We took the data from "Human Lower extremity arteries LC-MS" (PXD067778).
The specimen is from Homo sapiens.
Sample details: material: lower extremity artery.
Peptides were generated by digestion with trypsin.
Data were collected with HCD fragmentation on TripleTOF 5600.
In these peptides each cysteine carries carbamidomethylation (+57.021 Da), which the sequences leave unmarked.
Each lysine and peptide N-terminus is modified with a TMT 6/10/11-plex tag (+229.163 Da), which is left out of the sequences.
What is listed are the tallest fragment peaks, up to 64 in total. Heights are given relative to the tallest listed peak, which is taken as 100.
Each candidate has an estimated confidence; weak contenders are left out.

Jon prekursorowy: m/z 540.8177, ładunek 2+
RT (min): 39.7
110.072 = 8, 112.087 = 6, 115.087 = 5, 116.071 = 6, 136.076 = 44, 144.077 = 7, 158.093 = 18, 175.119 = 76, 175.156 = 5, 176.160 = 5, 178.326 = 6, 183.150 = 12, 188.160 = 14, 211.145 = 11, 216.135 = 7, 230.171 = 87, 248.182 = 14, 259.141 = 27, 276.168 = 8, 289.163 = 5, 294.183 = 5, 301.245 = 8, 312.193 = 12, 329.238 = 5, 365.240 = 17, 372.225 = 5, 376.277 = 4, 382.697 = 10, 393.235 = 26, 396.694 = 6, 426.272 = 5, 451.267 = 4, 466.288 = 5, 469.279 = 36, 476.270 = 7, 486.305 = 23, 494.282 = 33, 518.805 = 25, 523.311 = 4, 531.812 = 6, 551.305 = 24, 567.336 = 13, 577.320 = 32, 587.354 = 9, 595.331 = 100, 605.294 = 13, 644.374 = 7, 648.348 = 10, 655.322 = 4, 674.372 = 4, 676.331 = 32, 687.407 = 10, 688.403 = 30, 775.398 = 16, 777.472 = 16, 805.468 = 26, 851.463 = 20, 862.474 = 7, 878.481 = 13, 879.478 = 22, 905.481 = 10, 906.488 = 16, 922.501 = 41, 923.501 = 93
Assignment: YTTPLTR (0.99)
Formula: C46[13C]4H82N11[15N]O14; Theoretical neutral mass: 1079.6178 Da; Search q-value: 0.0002; Protein: Amine oxidase [copper-containing] 3 (AOC3, Q16853); Stretches of unproven order: P4-L5
Labelled peaks:
175.119  y1 +R
276.168  y2 +T
486.305  y4 +PL
587.354  y5 +T
294.183  y5^2
688.403  y6 +T
393.235  b1 +Y
494.282  b2 +T
595.331  b3 +T
805.468  b5 +PL
158.093  y1-NH3
259.141  y2-NH3
372.225  y3-NH3
469.279  y4-NH3
476.270  b2-H2O
577.320  b3-H2O
674.372  b4-H2O
365.240  a1
466.288  a2
567.336  a3
777.472  a5
531.812  precursor-H2O^2
183.150  internal PL-CO
211.145  internal PL
312.193  internal TPL
112.087  immonium R-NH3
136.076  immonium Y
230.171  cleaved tag